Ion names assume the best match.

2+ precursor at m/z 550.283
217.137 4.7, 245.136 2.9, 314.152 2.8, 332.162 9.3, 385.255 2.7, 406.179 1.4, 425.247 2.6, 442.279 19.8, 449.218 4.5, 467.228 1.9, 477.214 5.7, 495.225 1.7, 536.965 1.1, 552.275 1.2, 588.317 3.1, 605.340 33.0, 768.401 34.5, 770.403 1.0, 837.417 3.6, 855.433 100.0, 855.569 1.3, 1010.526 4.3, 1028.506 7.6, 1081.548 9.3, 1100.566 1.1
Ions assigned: 217.137 a2 | 314.152 b3-H2O | 332.162 b3 | 385.255 y3 | 425.247 y4-NH3 | 442.279 y4 | 467.228 a4 | 477.214 b4-H2O | 495.225 b4 | 588.317 y5-NH3 | 605.340 y5 | 768.401 y6 | 837.417 y7-H2O | 855.433 y7
Top candidate: [Delta:H(2)C(2)]-AFSYYGPLR, 80%

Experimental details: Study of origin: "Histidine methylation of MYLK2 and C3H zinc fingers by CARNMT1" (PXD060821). The study's record names Caenorhabditis elegans and Homo sapiens. Acetone-precipitated or gel-excised proteins, reduced/alkylated, trypsin or Lys-C digested, ZipTip C18 cleanup; nanoElute C18 Aurora column, 30 min gradient, timsTOF Pro DDA top 10. Experimental condition: strain: Flp-In T-REx 293 (HEK293-derived). Enzymatic digestion was performed using trypsin. Mass spectrometer: timsTOF Pro.